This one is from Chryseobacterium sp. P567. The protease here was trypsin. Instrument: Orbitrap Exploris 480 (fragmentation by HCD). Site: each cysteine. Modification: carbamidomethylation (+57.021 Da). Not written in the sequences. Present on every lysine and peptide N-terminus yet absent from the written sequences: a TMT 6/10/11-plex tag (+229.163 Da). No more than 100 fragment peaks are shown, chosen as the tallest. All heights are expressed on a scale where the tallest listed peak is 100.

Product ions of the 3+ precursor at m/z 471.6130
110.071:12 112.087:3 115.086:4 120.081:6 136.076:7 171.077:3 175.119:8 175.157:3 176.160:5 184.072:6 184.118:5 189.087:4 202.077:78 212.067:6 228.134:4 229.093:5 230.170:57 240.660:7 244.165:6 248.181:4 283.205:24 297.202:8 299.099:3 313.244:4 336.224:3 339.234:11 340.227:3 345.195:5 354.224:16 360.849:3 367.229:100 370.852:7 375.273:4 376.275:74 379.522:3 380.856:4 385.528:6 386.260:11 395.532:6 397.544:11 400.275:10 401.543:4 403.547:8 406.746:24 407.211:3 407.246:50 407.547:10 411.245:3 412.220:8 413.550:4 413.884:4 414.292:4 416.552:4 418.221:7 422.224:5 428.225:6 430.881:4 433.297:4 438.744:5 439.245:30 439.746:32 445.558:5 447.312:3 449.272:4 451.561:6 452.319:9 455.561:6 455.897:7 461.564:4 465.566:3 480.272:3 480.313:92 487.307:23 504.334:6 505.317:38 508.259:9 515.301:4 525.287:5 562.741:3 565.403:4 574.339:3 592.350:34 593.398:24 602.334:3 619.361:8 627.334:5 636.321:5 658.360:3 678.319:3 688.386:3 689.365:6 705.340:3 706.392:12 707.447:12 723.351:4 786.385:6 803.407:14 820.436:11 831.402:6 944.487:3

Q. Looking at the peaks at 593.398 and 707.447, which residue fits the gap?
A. The peaks are 114.049 apart, matching asparagine (N) with residue mass 114.043.

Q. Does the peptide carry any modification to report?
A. None.

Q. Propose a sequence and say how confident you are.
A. HLINNSEK [99%]

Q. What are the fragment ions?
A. 376.275 y1 | 505.317 y2 | 592.350 y3 | 706.392 y4 | 820.436 y5 | 367.229 b1 | 184.118 b1 2+ | 480.313 b2 | 240.660 b2 2+ | 593.398 b3 | 297.202 b3 2+ | 707.447 b4 | 354.224 b4 2+ | 411.245 b5 2+ | 487.307 y2-H2O | 574.339 y3-H2O | 688.386 y4-H2O | 689.365 y4-NH3 | 803.407 y5-NH3 | 339.234 a1 | 452.319 a2 | 565.403 a3 | 228.134 internal IN | 229.093 internal NN | 110.071 imm(H) | 230.170 intact tag

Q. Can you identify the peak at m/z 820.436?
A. That peak, m/z 820.436, is y5: the last 5 residues (NNSEK), charge 1+.

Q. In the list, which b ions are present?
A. b1, b2, b3, b4 and b5.